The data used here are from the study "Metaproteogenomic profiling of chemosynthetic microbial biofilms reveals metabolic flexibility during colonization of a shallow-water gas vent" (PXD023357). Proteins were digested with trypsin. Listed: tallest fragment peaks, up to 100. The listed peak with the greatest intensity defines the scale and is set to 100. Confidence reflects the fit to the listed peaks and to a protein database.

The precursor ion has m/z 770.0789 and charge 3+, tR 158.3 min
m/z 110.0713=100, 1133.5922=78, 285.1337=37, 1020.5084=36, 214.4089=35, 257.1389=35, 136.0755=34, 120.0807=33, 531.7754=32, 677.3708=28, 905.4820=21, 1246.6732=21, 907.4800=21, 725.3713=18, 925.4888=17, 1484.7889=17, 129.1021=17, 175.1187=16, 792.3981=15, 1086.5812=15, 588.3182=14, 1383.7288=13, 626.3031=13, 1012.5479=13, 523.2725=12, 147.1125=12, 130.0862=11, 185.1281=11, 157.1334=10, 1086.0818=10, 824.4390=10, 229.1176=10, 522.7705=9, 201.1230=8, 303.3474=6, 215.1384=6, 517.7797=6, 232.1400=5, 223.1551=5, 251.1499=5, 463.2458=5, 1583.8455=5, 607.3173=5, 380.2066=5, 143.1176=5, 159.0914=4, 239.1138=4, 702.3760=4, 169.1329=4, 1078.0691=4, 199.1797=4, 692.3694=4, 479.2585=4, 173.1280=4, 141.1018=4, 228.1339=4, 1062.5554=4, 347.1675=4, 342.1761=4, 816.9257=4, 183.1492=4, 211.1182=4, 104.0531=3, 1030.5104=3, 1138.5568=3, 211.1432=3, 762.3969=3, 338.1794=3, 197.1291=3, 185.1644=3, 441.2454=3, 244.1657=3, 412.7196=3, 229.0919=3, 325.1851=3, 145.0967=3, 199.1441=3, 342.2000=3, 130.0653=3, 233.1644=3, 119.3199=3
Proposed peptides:
1. HFINNVVTHILDLDFQNIR: 50%
2. HFLNNVVTHILDLDFQNIR: 50%
Precursor neutral mass: 2307.215 Da
Fragment matches (best match): 175.1187 y(1), 677.3708 y(5), 792.3981 y(6), 905.4820 y(7), 1020.5084 y(8), 1133.5922 y(9), 1246.6732 y(10), 1383.7288 y(11), 692.3694 y(11)^2, 1484.7889 y(12), 1583.8455 y(13), 1012.5479 y(17)^2, 1086.0818 y(18)^2, 285.1337 b(2), 626.3031 b(5), 725.3713 b(6), 824.4390 b(7), 412.7196 b(7)^2, 925.4888 b(8), 463.2458 b(8)^2, 531.7754 b(9)^2, 588.3182 b(10)^2, 702.3760 b(12)^2, 380.2066 b(3)-H2O, 907.4800 b(8)-H2O, 522.7705 b(9)-H2O^2, 257.1389 a(2), 173.1280 internal VT-CO, 199.1441 internal VV, 201.1230 internal VT, 211.1182 internal TH-CO, 223.1551 internal HI-CO, 228.1339 internal IN, 229.0919 internal NN, 229.1176 internal LD, 239.1138 internal TH, 251.1499 internal HI, 338.1794 internal VTH, 342.1761 internal INN, 342.2000 internal ILD, 441.2454 internal INNV, 479.2585 internal HILD, 110.0713 H immonium, 120.0807 F immonium, 523.2725 b(9)-H2O^2 iso1, 1086.5812 y(18)^2 iso1